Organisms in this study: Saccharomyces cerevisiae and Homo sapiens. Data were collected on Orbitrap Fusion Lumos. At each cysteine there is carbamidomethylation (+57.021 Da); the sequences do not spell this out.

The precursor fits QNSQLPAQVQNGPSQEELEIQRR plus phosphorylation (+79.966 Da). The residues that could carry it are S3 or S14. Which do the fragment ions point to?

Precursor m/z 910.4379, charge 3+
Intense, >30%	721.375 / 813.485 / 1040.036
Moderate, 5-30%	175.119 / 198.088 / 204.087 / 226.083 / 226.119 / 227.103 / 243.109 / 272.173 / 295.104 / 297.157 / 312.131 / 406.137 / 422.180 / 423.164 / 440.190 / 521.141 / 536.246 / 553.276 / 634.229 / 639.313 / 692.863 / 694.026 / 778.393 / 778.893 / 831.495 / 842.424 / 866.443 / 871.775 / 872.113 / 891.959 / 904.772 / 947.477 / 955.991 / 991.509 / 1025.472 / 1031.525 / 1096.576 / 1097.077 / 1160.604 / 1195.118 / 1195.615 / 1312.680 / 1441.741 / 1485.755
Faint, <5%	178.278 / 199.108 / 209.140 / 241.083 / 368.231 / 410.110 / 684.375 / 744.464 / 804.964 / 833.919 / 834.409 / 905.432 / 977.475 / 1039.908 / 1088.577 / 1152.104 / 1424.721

It is on S3, making the peptide QNS[+79.9663]QLPAQVQNGPSQEELEIQRR. What is seen for y16^2+ at 955.991, y18^2+ at 1040.036 and y19^2+ at 1096.576 fits S3 and does not fit S14.

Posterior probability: 99%
Peak labels: {"y1": 175.119, "b2-NH3": 226.083, "b2": 243.109, "internal PAQ": 297.157, "b3-H3PO4": 312.131, "b3": 410.110, "b4-H3PO4": 440.190, "b4-NH3": 521.141, "b5-H3PO4": 553.276, "b5-NH3": 634.229, "y5-NH3": 684.375, "y11^2+": 692.863, "y12^2+": 721.375, "y13^2+": 778.393, "y13^2+ isotope": 778.893, "y14-NH3^2+": 833.919, "y14-NH3^2+ isotope": 834.409, "y14^2+": 842.424, "y15^2+": 891.959, "p-NH3^3+": 904.772, "y16-NH3^2+": 947.477, "y16^2+": 955.991, "y17^2+": 991.509, "y18-NH3^2+": 1031.525, "y18^2+": 1040.036, "y19^2+": 1096.576, "y19^2+ isotope": 1097.077, "y20^2+": 1160.604, "y21-H3PO4^2+": 1195.118, "y21-H3PO4^2+ isotope": 1195.615, "y12-NH3": 1424.721, "y12": 1441.741}